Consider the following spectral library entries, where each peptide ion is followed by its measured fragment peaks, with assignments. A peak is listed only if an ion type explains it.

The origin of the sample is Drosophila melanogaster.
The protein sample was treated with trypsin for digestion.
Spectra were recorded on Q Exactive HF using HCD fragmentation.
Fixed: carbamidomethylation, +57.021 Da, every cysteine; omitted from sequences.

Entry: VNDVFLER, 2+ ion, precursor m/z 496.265
892.456 = 22 = y7, 778.405 = 39 = y6, 663.383 = 30 = y5, 564.315 = 51 = y4, 417.247 = 13 = y3, 400.218 = 4 = y3-17, 329.146 = 22 = b3, 312.119 = 7 = b3-17, 304.162 = 4 = y2, 287.133 = 2 = y2-17,
230.077 = 8 = int. ND, 214.120 = 18 = b2, 197.092 = 12 = b2-17, 186.124 = 4 = a2, 175.119 = 28 = y1, 158.092 = 2 = y1-17, 120.081 = 15 = immonium F, 88.040 = 2 = immonium D, 86.097 = 44 = immonium L/I, 72.082 = 100 = immonium V
Certainty: firm

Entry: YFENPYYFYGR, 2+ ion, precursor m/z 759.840
1356.631 = 3 = y10+i, 1355.616 = 2 = y10, 1208.536 = 36 = y9, 1191.522 = 6 = y9-17, 1190.527 = 5 = y9-18, 1079.497 = 37 = y8, 965.455 = 100 = y7, 948.426 = 3 = y7-17, 868.400 = 16 = y6, 705.336 = 29 = y5,
554.229 = 2 = b4, 542.272 = 23 = y4, 483.230 = 10 = y7^2, 440.178 = 10 = b3, 424.186 = 7 = int. PYY, 422.174 = 3 = b3-18, 395.206 = 11 = y3, 378.173 = 2 = y3-17, 311.140 = 34 = b2, 283.145 = 93 = a2,
277.119 = 12 = int. FE, 261.123 = 8 = int. PY, 249.123 = 7 = int. FE-28, 244.093 = 3 = int. EN, 233.129 = 12 = int. PY-28, 232.141 = 9 = y2, 226.082 = 2 = int. EN-18, 216.097 = 3 = int. EN-28, 175.119 = 9 = y1, 136.076 = 83 = immonium Y,
120.081 = 47 = immonium F
Certainty: firm

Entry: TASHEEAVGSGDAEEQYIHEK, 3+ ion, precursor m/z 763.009
1462.643 = 25 = y13, 1318.568 = 22 = y11, 1261.561 = 7 = y10, 1212.507 = 13 = b13, 1146.539 = 30 = y9, 1141.465 = 36 = b12, 1075.501 = 41 = y8, 1058.481 = 12 = y8-17, 1057.477 = 7 = y8-18, 951.409 = 7 = b10-18,
946.462 = 73 = y7, 929.435 = 12 = y7-17, 928.454 = 8 = y7-18, 882.391 = 24 = b9, 825.374 = 87 = b8, 817.412 = 23 = y6, 808.366 = 8 = y15-17^2, 800.381 = 27 = y6-17, 799.402 = 7 = y6-18, 731.823 = 7 = y13^2,
726.303 = 100 = b7, 708.292 = 13 = b7-18, 689.364 = 43 = y5, 655.266 = 35 = b6, 571.239 = 12 = b12^2, 538.250 = 10 = y8^2, 526.298 = 30 = y4, 526.221 = 13 = b5, 485.215 = 7 = b10^2, 464.724 = 7 = y7-18^2,
425.180 = 7 = int. ASHE, 413.214 = 95 = y3, 400.702 = 11 = y6-17^2, 397.181 = 8 = b4, 379.171 = 7 = b4-18, 369.189 = 8 = a4, 330.127 = 8 = int. EEA, 317.110 = 42 = int. GSGD, 276.155 = 38 = y2, 267.109 = 46 = int. HE,
260.087 = 13 = int. SGD, 258.144 = 37 = y2-18, 251.150 = 7 = int. IH, 249.098 = 9 = int. HE-18, 239.113 = 7 = int. HE-28, 225.095 = 6 = int. SH, 201.087 = 10 = int. EA, 173.092 = 8 = b2, 173.055 = 5 = int. GD
Certainty: firm

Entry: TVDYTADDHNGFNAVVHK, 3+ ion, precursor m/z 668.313
1122.570 = 2 = y10, 985.522 = 7 = y9, 902.409 = 14 = y16^2+i, 901.912 = 11 = y16^2, 893.404 = 7 = y16-17^2, 892.907 = 5 = y16-18^2, 871.476 = 7 = y8, 844.395 = 5 = y15^2, 835.387 = 2 = y15-18^2, 762.862 = 6 = y14^2,
712.341 = 2 = y13^2, 561.798 = 5 = y10^2, 482.307 = 2 = y4, 383.239 = 9 = y3, 380.146 = 2 = int. DYT, 362.133 = 1 = int. DYT-18, 316.149 = 10 = b3, 284.172 = 19 = y2, 279.097 = 2 = int. DY, 266.161 = 13 = y2-18,
251.102 = 10 = int. DY-28, 237.134 = 7 = int. VH, 201.124 = 18 = b2, 173.129 = 100 = a2, 147.113 = 3 = y1
Certainty: firm